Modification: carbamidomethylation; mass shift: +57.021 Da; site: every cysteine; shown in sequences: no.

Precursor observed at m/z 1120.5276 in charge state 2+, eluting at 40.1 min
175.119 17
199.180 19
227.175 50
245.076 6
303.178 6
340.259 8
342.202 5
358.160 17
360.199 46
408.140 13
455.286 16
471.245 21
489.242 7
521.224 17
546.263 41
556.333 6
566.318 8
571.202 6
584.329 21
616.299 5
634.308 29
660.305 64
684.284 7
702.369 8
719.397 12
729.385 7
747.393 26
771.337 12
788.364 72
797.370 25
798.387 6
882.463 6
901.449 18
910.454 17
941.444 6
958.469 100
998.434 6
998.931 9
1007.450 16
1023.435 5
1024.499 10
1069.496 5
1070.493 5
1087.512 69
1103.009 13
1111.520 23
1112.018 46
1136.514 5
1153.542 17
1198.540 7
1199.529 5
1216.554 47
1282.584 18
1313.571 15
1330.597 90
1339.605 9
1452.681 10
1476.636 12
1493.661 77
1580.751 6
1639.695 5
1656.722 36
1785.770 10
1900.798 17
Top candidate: LLIDEYYNEEGLQNGEGQR (0.99)
Modified residues: none
Molecular formula: C96H146N26O36
Mass error: +0.6 ppm
Intensity explained: 93%
Cleavages seen: 17 of 18
Order not shown by the fragments: none
Peaks accounted for:
175.119	y1
199.180	a2
227.175	b2
245.076	int DE
303.178	y2
340.259	b3
342.202	int LID
358.160	int IDE
360.199	y3
408.140	int DEY
455.286	b4
471.245	int LIDE
489.242	y4
521.224	int IDEY
546.263	y5
556.333	a5
566.318	b5-H2O
571.202	int DEYY
584.329	b5
660.305	y6
719.397	a6
729.385	b6-H2O
747.393	b6
771.337	y7-NH3
788.364	y7
882.463	a7
901.449	y8
910.454	b7
941.444	y9-NH3
958.469	y9
998.434	y17-H2O 2+
998.931	y17-NH3 2+
1007.450	y17 2+
1024.499	b8
1069.496	y10-H2O
1070.493	y10-NH3
1087.512	y10
1111.520	parent-H2O 2+
1112.018	parent-NH3 2+
1136.514	b9-NH3
1153.542	b9
1198.540	y11-H2O
1199.529	y11-NH3
1216.554	y11
1282.584	b10
1313.571	y12-NH3
1330.597	y12
1339.605	b11
1452.681	b12
1476.636	y13-NH3
1493.661	y13
1580.751	b13
1639.695	y14-NH3
1656.722	y14
1785.770	y15
1900.798	y16

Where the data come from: Recorded for this sample: run type: standard. Precursors were fragmented using HCD. Sample: chemically synthesised peptides.